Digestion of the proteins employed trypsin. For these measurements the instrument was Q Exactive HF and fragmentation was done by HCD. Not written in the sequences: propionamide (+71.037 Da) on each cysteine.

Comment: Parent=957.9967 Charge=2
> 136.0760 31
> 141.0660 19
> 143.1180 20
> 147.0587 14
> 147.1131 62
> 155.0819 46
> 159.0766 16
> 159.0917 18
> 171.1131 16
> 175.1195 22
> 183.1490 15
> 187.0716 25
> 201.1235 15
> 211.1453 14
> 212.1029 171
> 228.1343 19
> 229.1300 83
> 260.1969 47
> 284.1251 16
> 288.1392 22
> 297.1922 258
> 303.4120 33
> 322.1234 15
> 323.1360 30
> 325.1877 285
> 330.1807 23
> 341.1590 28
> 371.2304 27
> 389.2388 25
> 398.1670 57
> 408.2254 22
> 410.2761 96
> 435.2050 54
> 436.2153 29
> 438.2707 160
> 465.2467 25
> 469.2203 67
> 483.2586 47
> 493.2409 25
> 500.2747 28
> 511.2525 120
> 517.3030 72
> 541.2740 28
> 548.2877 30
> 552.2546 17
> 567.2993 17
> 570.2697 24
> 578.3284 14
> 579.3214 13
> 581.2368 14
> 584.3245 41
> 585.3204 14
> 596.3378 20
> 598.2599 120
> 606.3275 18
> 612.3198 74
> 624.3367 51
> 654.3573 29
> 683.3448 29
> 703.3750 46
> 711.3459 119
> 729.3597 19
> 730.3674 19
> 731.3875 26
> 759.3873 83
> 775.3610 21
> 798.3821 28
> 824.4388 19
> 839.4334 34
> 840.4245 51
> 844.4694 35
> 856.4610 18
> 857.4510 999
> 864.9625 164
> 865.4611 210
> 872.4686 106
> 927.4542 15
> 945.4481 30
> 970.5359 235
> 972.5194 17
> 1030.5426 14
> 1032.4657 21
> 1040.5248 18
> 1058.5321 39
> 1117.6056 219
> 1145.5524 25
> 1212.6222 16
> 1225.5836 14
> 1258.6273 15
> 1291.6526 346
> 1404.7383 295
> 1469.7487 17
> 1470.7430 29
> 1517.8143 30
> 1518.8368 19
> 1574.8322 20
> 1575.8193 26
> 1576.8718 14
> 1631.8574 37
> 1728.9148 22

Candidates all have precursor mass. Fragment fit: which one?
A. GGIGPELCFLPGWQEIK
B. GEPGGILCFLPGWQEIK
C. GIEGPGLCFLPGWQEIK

Option B.

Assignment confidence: 0.99
Fragment matches: 143.1180 GI-CO internal, 147.1131 y1, 155.0819 PG internal, 159.0766 a2, 159.0917 imm W, 171.1131 GI internal, 183.1490 LP-CO internal, 187.0716 b2, 211.1453 LP internal, 212.1029 PGG internal, 228.1343 GGI internal, 260.1969 y2, 284.1251 b3, 288.1392 LC internal, 322.1234 CF internal, 323.1360 b4-H2O, 325.1877 PGGI internal, 341.1590 PGW internal, 371.2304 y3-H2O, 389.2388 y3, 398.1670 b5, 435.2050 LCF internal, 438.2707 PGGIL internal, 469.2203 PGWQ internal, 483.2586 a6, 493.2409 b6-H2O, 500.2747 y4-NH3, 511.2525 b6, 517.3030 y4, 548.2877 ILCF internal, 596.3378 a7, 598.2599 PGWQE internal, 606.3275 b7-H2O, 612.3198 PGGILC internal, 624.3367 b7, 703.3750 y5, 711.3459 PGWQEI internal, 798.3821 b8, 839.4334 y7-H2O, 840.4245 y7-NH3, 857.4510 y7, 864.9625 y15^2+, 865.4611 y15^2+ isotope, 945.4481 b9, 970.5359 y8, 1030.5426 a10, 1040.5248 b10-H2O, 1058.5321 b10, 1117.6056 y9, 1212.6222 b12, 1291.6526 y10, 1404.7383 y11, 1517.8143 y12, 1574.8322 y13, 1631.8574 y14, 1728.9148 y15